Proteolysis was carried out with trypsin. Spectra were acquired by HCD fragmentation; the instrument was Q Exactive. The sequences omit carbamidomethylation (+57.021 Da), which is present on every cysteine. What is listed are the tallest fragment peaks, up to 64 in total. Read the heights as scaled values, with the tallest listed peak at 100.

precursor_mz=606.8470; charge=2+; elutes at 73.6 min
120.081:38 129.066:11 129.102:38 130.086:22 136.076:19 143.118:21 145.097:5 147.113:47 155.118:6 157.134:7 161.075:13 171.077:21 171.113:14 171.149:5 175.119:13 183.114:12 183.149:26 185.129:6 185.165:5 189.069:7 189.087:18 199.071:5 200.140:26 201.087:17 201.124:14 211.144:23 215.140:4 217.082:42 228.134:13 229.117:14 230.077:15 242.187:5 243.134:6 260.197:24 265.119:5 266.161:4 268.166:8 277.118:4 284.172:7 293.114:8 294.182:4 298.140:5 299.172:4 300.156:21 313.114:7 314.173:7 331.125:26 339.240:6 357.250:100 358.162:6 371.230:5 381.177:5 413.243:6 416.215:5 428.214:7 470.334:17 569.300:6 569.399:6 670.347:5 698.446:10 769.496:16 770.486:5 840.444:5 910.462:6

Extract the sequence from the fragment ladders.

With m/z 606.8470 and charge 2+, the precursor has a neutral mass of 1211.679 Da.

Reading from the C-terminal end, the y series starts at water plus a proton (19.018):
y1 147.113: +128.095 = K
y2 260.197: +113.084 = L/I
y3 357.250: +97.053 = P
y4 470.334: +113.084 = L/I
y5 569.399: +99.065 = V
y6 698.446: +129.047 = E
Delta (MH+ - last y): 514.24 = unidentified residues

b ladder (N-terminus first), start = proton (1.007):
b2 217.082: +216.075 = a gap that fits D + T, or E + S (order open)
b3 331.125: +114.043 = N

From b 331.125, y 698.446 and the neutral mass: 184.12 = a gap that fits A + L/I (order open)

These singly charged ions give only part of the sequence: <gap 216.075>N<gap 184.12>EVLPLK. Mass does not tell L from I, so L stands for either.

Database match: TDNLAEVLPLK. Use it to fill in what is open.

216.075: TD, 216.075 by calculation
184.12: LA, 184.121 by calculation
Total: 1211.676 Da calculated, 1211.679 Da from the precursor.

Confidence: very high, 99%
Assigned peaks:
  129.102 y1-H2O
  130.086 y1-NH3
  147.113 y1
  189.087 a2
  199.071 b2-H2O
  217.082 b2
  242.187 y2-H2O
  260.197 y2
  299.172 int(NLA)
  300.156 int(AEV)
  313.114 b3-H2O
  314.173 int(LAE)
  331.125 b3
  339.240 y3-H2O
  357.250 y3
  413.243 int(LAEV)
  428.214 int(NLAE)
  470.334 y4
  569.399 y5
  698.446 y6